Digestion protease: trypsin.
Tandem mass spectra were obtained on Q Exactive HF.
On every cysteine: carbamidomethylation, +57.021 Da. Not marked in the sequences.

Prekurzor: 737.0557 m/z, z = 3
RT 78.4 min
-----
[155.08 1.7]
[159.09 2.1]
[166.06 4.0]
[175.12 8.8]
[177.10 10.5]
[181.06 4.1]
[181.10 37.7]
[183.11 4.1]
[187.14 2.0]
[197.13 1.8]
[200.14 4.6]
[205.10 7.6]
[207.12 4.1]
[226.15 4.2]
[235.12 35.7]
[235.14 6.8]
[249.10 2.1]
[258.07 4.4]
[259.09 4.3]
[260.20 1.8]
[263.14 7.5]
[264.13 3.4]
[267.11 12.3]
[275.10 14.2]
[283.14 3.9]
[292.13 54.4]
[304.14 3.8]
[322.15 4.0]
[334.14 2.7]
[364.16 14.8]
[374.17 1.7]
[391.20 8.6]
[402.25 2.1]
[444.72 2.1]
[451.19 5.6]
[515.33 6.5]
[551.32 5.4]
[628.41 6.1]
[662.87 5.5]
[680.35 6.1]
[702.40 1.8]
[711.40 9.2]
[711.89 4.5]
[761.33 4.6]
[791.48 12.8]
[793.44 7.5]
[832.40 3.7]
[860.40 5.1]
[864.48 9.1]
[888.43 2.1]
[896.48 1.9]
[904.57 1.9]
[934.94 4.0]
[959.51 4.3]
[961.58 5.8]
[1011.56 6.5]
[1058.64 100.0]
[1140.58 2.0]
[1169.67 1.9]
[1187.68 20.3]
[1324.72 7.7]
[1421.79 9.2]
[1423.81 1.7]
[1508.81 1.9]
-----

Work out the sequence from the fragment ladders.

A neutral mass of 2208.145 Da follows from the precursor at m/z 737.0557 with charge 3+.

y series (read from the C-terminus; start 19.018, water plus a proton):
y1 175.12: +156.10 = R
y3 402.25: +227.13 = a gap that could be A + R, or L/I + N, or Q + V
y4 515.33: +113.08 = L/I
y5 628.41: +113.08 = L/I
y6 791.48: +163.07 = Y
y7 904.57: +113.09 = L/I
y8 961.58: +57.01 = G
y9 1058.64: +97.06 = P
y10 1187.68: +129.04 = E
y11 1324.72: +137.04 = H
y12 1421.79: +97.07 = P
y13 1508.81: +87.02 = S
Delta mass, final y ion to intact peptide (MH+): 700.34 = unidentified residues

From a start of one proton (1.007), the b ions read from the N-terminal end:
b2 292.13: +291.12 = a gap that could be Q + Y
b3 391.20: +99.07 = V

From b 391.20, y 1508.81 and the neutral mass: 310.15 = a gap that could be F + Y

So far the sequence reads [gap 291.12]V[gap 310.15]SPHEPGLYLL[gap 227.13]R, with masses in place of the unread parts. Any L could be I.

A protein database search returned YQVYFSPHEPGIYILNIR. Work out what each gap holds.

YQ accounts for the 291.12 gap (calc. 291.122).
YF accounts for the 310.15 gap (calc. 310.132).
NI accounts for the 227.13 gap (calc. 227.127).
Its calculated mass is 2208.137 Da, and the precursor gives 2208.145.

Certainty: very high, 99%
Fragment matches: 155.08 -> int(PG), 175.12 -> y1, 207.12 -> int(PH-28), 235.12 -> int(PH), 235.14 -> int(VY-28), 249.10 -> int(HE-18), 263.14 -> int(VY), 264.13 -> a2, 267.11 -> int(HE), 275.10 -> b2-17, 292.13 -> b2, 304.14 -> int(SPH-18), 322.15 -> int(SPH), 364.16 -> int(PHE), 374.17 -> b3-17, 391.20 -> b3, 402.25 -> y3, 451.19 -> int(SPHE), 515.33 -> y4, 628.41 -> y5, 662.87 -> y11^2, 702.40 -> y12-18^2, 711.40 -> y12^2, 791.48 -> y6, 904.57 -> y7, 959.51 -> y16^2, 961.58 -> y8, 1058.64 -> y9, 1169.67 -> y10-18, 1187.68 -> y10, 1324.72 -> y11, 1421.79 -> y12, 1508.81 -> y13